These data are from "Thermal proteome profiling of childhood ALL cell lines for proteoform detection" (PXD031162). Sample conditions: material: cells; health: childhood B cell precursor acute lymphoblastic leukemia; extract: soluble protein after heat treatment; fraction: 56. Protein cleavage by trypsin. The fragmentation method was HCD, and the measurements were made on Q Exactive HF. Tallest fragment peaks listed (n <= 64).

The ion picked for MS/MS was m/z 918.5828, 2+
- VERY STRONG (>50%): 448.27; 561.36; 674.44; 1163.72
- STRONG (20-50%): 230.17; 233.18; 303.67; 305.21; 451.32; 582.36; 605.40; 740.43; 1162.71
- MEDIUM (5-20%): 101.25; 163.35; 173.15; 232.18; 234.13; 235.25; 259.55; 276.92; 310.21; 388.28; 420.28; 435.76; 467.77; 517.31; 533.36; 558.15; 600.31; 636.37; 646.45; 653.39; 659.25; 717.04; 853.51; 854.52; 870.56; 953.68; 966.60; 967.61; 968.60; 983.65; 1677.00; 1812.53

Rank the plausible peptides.
(+304.21)-E(+14.02)LLPVLISAMK(+304.21)
Probability: 90%

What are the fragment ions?
451.32 y1, 582.36 y2, 653.39 y3, 740.43 y4, 853.51 y5, 966.60 y6, 1162.71 y8, 448.27 b1, 561.36 b2, 674.44 b3, 870.56 b5, 983.65 b6, 636.37 y3-NH3, 420.28 a1, 533.36 a2, 646.45 a3, 310.21 int. LPV, 305.21 intact tag, 967.61 y6 iso1

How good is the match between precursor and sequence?
m/z calculated: 918.5798. Resulting error: +3.2 ppm.

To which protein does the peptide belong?
Vinculin (VCL, P18206), residues 200 to 210.

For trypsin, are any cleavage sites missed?
Count: 0.

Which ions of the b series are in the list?
b1, b2, b3, b5 and b6.